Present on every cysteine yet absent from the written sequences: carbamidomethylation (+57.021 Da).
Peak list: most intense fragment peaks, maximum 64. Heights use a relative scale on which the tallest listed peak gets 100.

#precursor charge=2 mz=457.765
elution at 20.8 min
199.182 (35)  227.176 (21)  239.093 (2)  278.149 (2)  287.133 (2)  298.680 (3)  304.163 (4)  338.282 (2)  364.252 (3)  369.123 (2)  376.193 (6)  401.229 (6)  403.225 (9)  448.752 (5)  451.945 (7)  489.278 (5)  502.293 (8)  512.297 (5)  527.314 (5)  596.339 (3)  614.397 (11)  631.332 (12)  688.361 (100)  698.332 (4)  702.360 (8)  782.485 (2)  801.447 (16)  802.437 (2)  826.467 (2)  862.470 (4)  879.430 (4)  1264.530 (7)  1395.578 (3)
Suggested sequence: LIGEVVER [firm]
Modified residues: none
Bond coverage: 6 of 7
Stretches of unproven order: E7-R8
Fragment matches: a2 = 199.182; b2 = 227.176; y2-NH3 = 287.133; y2 = 304.163; y7^2 = 401.229; y3 = 403.225; parent-H2O^2 = 448.752; y4 = 502.293; b5 = 512.297; y5 = 631.332; y6 = 688.361; y7 = 801.447; y7 M+1 = 802.437

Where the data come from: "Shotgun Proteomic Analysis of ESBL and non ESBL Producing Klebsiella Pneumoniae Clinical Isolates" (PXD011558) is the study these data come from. Sample origin: Klebsiella pneumoniae subsp. pneumoniae KP5-1. Proteins were digested with trypsin. Data were collected on TripleTOF 5600.